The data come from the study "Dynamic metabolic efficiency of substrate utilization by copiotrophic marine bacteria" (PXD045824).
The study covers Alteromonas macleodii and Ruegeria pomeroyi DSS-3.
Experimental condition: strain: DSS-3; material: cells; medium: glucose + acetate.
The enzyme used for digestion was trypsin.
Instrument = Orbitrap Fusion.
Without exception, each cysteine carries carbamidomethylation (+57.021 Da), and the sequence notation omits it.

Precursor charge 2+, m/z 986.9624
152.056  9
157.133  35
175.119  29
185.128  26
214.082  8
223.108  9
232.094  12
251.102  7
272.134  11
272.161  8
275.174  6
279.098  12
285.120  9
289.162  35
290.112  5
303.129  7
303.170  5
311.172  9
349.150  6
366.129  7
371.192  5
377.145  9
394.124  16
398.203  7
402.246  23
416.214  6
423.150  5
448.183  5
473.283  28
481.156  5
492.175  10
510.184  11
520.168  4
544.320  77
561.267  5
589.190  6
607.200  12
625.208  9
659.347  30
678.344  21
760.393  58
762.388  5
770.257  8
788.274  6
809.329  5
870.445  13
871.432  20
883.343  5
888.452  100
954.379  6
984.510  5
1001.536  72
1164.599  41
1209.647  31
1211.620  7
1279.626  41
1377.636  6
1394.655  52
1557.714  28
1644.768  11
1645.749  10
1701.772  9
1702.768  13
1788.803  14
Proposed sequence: ALSGSYDDYIQTDAAINR
How sure: 99%
Competing matches: n/a
Formula: C84H129N23O32; Taxon: Ruegeria pomeroyi; Neutral mass: 1971.910 Da
Peak annotations: a2 at 157.13 | y1 at 175.12 | b2 at 185.13 | internal-SGS-H2O at 214.08 | internal-SY-CO at 223.11 | internal-SGS at 232.09 | internal-SY at 251.10 | y2-NH3 at 272.13 | b3 at 272.16 | internal-YD at 279.10 | y2 at 289.16 | b4-H2O at 311.17 | internal-SYD at 366.13 | internal-DAAI at 371.19 | internal-YDD at 394.12 | b5-H2O at 398.20 | y3 at 402.25 | b5 at 416.21 | internal-GSYD at 423.15 | y4 at 473.28 | internal-SYDD at 481.16 | y5 at 544.32 | b6-H2O at 561.27 | y6 at 659.35 | y7 at 760.39 | b8 at 809.33 | y8-H2O at 870.45 | y8-NH3 at 871.43 | y8 at 888.45 | b9-H2O at 954.38 | y9-NH3 at 984.51 | y9 at 1001.54 | y10 at 1164.60 | y11 at 1279.63 | y12-NH3 at 1377.64 | y12 at 1394.66 | y13 at 1557.71 | y15 at 1701.77 | y15 13C at 1702.77 | y16 at 1788.80